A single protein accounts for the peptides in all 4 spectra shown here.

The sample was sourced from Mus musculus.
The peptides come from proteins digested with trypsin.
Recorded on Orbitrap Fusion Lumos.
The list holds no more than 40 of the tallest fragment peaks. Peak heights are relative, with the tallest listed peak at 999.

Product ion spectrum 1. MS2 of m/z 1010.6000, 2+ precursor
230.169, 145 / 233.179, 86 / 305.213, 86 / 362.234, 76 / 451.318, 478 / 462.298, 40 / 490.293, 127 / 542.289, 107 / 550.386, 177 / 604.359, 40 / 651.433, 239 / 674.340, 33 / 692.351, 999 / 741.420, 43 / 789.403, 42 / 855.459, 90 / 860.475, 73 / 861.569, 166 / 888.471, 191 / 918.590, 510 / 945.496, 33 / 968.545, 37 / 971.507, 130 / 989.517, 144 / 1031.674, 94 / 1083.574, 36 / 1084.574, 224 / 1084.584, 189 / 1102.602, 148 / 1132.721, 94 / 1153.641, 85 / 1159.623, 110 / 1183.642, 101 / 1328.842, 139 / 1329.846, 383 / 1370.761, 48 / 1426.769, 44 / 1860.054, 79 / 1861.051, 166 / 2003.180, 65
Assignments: 451.32 y1 +K[+304.2071], 550.39 y2 +V, 651.43 y3 +T, 861.57 y5 +PL, 918.59 y6 +G, 1031.67 y7 +I, 1132.72 y8 +T, 1328.84 y10 +PV, 362.23 b1 +[+304.2071]-G, 490.29 b2 +Q, 692.35 b4 +SD, 789.40 b5 +P, 888.47 b6 +V, 989.52 b7 +T, 1102.60 b8 +I, 1159.62 b9 +G, 674.34 b4-18, 971.51 b7-18, 1084.58 b8-18, 462.30 a2, 860.48 a6, 305.21 whole tag
Top hit: [+304.2071]-GQSDPVTIGPLTVK[+304.2071], probability 0.99

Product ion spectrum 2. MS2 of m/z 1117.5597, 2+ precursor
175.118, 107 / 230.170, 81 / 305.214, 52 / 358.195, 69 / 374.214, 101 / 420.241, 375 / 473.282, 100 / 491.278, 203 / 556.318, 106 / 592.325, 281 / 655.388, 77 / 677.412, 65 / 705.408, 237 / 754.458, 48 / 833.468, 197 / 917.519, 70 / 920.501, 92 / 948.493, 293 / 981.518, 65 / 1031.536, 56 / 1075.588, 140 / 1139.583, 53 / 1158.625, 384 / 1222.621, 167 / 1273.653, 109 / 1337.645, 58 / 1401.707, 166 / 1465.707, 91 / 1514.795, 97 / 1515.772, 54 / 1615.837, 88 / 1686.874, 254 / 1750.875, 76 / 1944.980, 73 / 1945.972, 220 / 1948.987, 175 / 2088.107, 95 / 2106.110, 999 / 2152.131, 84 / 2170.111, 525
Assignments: 175.12 y1 +R, 374.21 y4 +GAA, 473.28 y5 +V, 981.52 y9, 1139.58 y11 +GT, 420.24 b1 +[+304.2071]-D, 491.28 b2 +A, 592.33 b3 +T, 705.41 b4 +L, 833.47 b5 +Q, 948.49 b6 +D, 556.32 y6-64, 655.39 y7-64, 754.46 y8-64, 917.52 y9-64, 1075.59 y11-64, 1222.62 y12-64, 1337.65 y13-64, 1465.71 y14-64, 1750.88 y17-64, 1031.54 b7-64, 677.41 a4, 920.50 a6, 305.21 whole tag
Top hit: [+304.2071]-DATLQDM[+15.9949]GTYVVM[+15.9949]VGAAR, probability 0.99

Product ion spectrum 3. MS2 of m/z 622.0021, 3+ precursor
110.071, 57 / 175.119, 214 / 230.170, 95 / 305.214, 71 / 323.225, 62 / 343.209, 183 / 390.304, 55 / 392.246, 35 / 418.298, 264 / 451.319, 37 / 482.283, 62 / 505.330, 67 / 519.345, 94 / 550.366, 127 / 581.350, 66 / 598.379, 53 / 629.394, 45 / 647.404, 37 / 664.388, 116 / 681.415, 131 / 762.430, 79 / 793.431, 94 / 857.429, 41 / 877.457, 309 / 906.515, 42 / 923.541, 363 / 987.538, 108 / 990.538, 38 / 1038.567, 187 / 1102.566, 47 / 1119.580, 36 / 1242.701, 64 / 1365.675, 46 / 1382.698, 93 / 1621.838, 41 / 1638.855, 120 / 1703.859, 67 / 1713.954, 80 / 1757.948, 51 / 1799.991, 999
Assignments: 175.12 y1 +R, 343.21 y3 +PA, 598.38 y5 +VR, 987.54 y8 +LEM[+15.9949], 1102.57 y9 +D, 418.30 b1 +[+304.2071]-L, 519.35 b2 +T, 647.40 b3 +Q, 762.43 b4 +D, 877.46 b5 +D, 990.54 b6 +L, 1119.58 b7 +E, 1365.68 b9 +M[+15.9949]V, 482.28 y4-17, 581.35 y5-17, 681.42 y6-64, 857.43 y7-17, 923.54 y8-64, 1038.57 y9-64, 1382.70 y12-64, 629.39 b3-18, 390.30 a1, 305.21 whole tag
Top hit: [+304.2071]-LTQDDLEM[+15.9949]VRPAR, probability 0.99

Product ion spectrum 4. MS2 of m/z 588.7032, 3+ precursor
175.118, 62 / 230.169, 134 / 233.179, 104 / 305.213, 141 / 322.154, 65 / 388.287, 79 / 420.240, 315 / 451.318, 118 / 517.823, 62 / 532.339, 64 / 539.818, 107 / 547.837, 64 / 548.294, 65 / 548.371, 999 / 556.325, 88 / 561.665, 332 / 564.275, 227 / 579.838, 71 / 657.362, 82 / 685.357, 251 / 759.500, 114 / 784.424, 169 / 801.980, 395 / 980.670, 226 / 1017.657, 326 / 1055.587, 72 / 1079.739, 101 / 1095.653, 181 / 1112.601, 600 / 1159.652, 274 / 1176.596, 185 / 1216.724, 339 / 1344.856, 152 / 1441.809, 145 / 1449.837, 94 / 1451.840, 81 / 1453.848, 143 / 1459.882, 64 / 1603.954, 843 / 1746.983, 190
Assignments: 451.32 y1 +K[+304.2071], 548.37 y2 +P, 980.67 y3 +K[+304.2071], 1079.74 y4 +V, 1344.86 y6 +QH, 420.24 b1 +[+304.2071]-D, 548.29 b2 +Q, 685.36 b3 +H, 784.42 b4 +V, 1216.72 b5 +K[+304.2071], 657.36 a3, 305.21 whole tag
Top hit: [+304.2071]-DQHVK[+304.2071]PK[+304.2071], probability 0.99

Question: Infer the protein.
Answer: Titin (Ttn, A2ASS6).